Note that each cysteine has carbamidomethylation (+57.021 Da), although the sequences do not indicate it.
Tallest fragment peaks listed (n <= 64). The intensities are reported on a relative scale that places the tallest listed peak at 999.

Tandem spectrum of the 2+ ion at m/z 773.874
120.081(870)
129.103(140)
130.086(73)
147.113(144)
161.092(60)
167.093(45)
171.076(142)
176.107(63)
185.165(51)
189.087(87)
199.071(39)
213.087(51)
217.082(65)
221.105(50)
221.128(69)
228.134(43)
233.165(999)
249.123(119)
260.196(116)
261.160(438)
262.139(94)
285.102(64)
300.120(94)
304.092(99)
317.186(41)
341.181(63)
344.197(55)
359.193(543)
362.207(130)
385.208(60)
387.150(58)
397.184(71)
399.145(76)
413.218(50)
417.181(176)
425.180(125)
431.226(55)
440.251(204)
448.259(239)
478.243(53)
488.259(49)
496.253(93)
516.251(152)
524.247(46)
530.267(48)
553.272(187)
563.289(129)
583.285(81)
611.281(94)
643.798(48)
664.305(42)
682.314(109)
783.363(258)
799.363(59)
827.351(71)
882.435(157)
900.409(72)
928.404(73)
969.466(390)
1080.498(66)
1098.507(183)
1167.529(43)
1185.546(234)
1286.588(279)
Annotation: 147.11 [y1] | 262.14 [y2] | 359.19 [y3] | 496.25 [y4] | 553.27 [y5] | 682.31 [y6] | 783.36 [y7] | 882.44 [y8] | 969.47 [y9] | 1098.51 [y10] | 1185.55 [y11] | 1286.59 [y12] | 643.80 [y12++] | 261.16 [b2] | 362.21 [b3] | 129.10 [y1-H2O] | 130.09 [y1-NH3] | 341.18 [y3-H2O] | 478.24 [y4-H2O] | 664.31 [y6-H2O] | 1080.50 [y10-H2O] | 1167.53 [y11-H2O] | 344.20 [b3-H2O] | 431.23 [b4-H2O] | 233.17 [a2] | 161.09 [internal TS-CO] | 171.08 [internal TS-H2O] | 189.09 [internal TS] | 199.07 [internal SE-H2O] | 213.09 [internal PD] | 217.08 [internal SE] | 221.13 [internal FT-CO] | 249.12 [internal FT] | 425.18 [internal TEGH] | 120.08 [immonium F]
Rank 1: LFTSESVTEGHPDK
How sure: 99%
Mods: none | Elemental formula: C67H103N17O25 | Theoretical neutral mass: 1545.7311 Da | Explained intensity: 72% | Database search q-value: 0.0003 | Precursor neutral mass: 1545.733 Da | Residues whose order the peaks leave open: L1-F2

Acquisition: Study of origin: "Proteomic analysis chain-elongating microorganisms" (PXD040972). Recorded for this sample: organism: Clostridium kluyveri-dominated enrichment culture; material: cell pellet; medium: mineral medium. The digesting enzyme was trypsin. Spectra were acquired by HCD fragmentation; the instrument was Q Exactive.